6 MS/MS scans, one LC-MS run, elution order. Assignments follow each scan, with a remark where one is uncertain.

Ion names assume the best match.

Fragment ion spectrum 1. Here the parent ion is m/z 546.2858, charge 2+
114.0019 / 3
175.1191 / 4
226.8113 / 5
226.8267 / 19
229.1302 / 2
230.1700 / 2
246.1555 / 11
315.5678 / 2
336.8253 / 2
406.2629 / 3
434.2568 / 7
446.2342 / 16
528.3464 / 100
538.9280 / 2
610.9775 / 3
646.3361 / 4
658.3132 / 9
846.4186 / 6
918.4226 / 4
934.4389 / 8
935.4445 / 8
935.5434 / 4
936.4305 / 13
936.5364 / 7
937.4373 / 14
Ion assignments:
175.1191  y(1)
229.1302  y(2)-NH3
246.1555  y(2)
406.2629  a(1)
434.2568  b(1)
446.2342  y(4)
646.3361  b(3)
658.3132  y(6)
846.4186  b(5)
Best match: [TMTpro]-EPDAEAR
Confidence: 55%
Other candidates: none

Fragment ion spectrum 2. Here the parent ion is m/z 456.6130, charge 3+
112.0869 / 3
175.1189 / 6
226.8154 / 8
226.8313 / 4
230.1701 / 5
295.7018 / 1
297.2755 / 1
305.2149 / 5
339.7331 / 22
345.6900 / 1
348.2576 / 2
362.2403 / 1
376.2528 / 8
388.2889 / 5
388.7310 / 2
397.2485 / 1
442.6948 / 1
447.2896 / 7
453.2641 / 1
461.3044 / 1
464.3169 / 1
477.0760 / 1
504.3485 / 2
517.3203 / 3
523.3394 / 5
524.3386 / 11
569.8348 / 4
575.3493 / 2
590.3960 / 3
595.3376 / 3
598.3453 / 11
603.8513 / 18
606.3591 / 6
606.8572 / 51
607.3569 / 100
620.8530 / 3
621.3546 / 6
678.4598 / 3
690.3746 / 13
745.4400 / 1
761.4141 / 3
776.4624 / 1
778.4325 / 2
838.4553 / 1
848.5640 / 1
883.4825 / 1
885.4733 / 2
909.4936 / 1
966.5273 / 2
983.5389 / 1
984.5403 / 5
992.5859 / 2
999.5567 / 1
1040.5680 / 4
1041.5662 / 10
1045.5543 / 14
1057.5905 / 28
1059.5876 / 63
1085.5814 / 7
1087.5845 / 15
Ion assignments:
112.0869  immonium R-NH3
175.1189  y(1)
295.7018  y(2)-NH3^2
305.2149  cleaved tag
339.7331  y(3)^2
348.2576  a(1)
376.2528  b(1)
388.7310  y(4)-NH3^2
397.2485  y(4)^2
447.2896  b(2)
575.3493  b(3)
590.3960  y(2)-NH3
678.4598  y(3)
690.3746  b(4)
761.4141  b(5)
776.4624  y(4)-NH3
992.5859  y(6)
Best match: [TMTpro]-AAQDAK[TMTpro]R
Confidence: 85%
Other candidates: none
Modified residues: a TMTpro tag on the N-terminus and a TMTpro tag on K6
Formula: C46[13C]14H104N14[15N]4O17
Monoisotopic mass: 1366.8178 Da
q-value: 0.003

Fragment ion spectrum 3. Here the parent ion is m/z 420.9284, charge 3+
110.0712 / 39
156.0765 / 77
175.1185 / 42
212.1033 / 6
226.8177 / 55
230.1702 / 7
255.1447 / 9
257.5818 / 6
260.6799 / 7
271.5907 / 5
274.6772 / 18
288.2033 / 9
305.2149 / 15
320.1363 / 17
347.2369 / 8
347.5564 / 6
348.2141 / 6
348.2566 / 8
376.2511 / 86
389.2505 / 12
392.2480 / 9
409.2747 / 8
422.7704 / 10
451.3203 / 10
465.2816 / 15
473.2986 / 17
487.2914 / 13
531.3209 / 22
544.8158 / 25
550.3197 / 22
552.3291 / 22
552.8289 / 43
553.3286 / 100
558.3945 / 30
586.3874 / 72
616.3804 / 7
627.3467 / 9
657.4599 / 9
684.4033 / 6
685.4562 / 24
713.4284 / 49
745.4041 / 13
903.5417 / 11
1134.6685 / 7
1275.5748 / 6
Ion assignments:
175.1185  y(1)
274.6772  b(2)^2
288.2033  y(2)
305.2149  cleaved tag
348.2141  y(6)-H2O^2
389.2505  y(3)
392.2480  b(1)
487.2914  b(6)^2
531.3209  b(2)-NH3
616.3804  y(5)
713.4284  y(6)
Best match: [TMTpro]-SRPNLTIR
Confidence: 90%
Other candidates: none
Modified residues: a TMTpro tag on the N-terminus
Formula: C48[13C]7H98N16[15N]2O15
Monoisotopic mass: 1259.7635 Da
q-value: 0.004

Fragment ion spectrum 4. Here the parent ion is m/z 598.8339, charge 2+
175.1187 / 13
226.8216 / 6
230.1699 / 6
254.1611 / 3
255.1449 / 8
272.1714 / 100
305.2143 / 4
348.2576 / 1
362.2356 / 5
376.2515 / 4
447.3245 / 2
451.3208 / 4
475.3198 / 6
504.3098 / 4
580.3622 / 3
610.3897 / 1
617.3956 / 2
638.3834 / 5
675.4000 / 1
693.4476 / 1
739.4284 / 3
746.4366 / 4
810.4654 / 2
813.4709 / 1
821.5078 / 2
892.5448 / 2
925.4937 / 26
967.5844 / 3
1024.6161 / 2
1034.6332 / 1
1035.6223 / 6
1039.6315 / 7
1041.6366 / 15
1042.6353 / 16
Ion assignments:
175.1187  y(1)
254.1611  y(2)-H2O
255.1449  y(2)-NH3
272.1714  y(2)
305.2143  cleaved tag
362.2356  b(1)
447.3245  a(2)
475.3198  b(2)
610.3897  a(3)
638.3834  b(3)
739.4284  b(4)
810.4654  b(5)
925.4937  b(6)
Best match: [TMTpro]-GLYTADPR
Confidence: 95%
Other candidates: none
Modified residues: a TMTpro tag on the N-terminus
Formula: C47[13C]7H86N12[15N]2O16
Monoisotopic mass: 1195.6522 Da
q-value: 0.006

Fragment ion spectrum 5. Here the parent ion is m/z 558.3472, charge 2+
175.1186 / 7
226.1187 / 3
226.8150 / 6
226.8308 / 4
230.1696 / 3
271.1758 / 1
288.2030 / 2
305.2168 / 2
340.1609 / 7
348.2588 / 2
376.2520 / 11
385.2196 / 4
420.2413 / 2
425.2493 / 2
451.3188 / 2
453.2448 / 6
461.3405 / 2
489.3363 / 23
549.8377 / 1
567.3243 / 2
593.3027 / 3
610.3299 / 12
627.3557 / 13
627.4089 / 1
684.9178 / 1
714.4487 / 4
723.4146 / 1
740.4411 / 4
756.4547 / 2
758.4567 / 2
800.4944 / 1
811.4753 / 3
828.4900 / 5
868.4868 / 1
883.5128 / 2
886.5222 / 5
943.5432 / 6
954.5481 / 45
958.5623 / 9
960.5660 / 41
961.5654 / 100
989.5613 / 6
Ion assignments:
175.1186  y(1)
226.1187  PGA internal
271.1758  y(2)-NH3
288.2030  y(2)
305.2168  cleaved tag
340.1609  PGAN internal
348.2588  a(1)
376.2520  b(1)
385.2196  y(3)-NH3
453.2448  PGANI internal
461.3405  a(2)
489.3363  b(2)
549.8377  precursor-NH3^2
610.3299  y(6)-NH3
627.3557  y(6)
714.4487  b(5)
723.4146  y(7)-NH3
740.4411  y(7)
800.4944  a(6)
828.4900  b(6)
Best match: [TMTpro]-AIPGANIR
Confidence: 85%
Other candidates: none
Modified residues: a TMTpro tag on the N-terminus
Formula: C43[13C]7H87N13[15N]2O13
Monoisotopic mass: 1114.6783 Da
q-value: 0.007

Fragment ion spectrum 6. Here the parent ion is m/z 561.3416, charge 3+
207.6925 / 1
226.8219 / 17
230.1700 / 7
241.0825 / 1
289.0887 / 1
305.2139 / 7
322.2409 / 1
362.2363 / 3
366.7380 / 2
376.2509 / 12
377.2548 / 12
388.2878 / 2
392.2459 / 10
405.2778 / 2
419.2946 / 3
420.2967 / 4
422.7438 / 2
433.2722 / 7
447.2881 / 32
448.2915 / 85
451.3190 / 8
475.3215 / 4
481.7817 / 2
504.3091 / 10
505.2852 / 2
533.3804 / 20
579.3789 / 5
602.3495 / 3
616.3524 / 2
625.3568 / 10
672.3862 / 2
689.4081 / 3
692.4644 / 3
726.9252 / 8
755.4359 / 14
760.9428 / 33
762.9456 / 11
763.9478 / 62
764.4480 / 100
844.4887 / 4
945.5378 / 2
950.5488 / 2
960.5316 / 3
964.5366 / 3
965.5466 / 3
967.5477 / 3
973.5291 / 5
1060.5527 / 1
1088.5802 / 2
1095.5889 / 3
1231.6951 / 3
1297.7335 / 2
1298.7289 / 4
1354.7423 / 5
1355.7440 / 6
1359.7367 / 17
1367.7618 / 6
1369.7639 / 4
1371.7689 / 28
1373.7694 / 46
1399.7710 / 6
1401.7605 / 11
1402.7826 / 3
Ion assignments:
305.2139  cleaved tag
362.2363  b(1)
366.7380  b(4)^2
422.7438  b(5)-NH3^2
451.3190  y(1)
475.3215  b(2)
579.3789  y(2)
616.3524  b(8)^2
692.4644  y(3)
844.4887  b(5)-NH3
950.5488  y(5)
973.5291  b(6)-NH3
1231.6951  b(8)
Best match: [TMTpro]-GLTREELQK[TMTpro]
Confidence: 85%
Other candidates: none
Modified residues: a TMTpro tag on the N-terminus and a TMTpro tag on K9
Formula: C61[13C]14H130N16[15N]4O22
Monoisotopic mass: 1681.0020 Da
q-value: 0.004

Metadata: The digestion used trypsin. Mass spectrometer used: Orbitrap Fusion Lumos.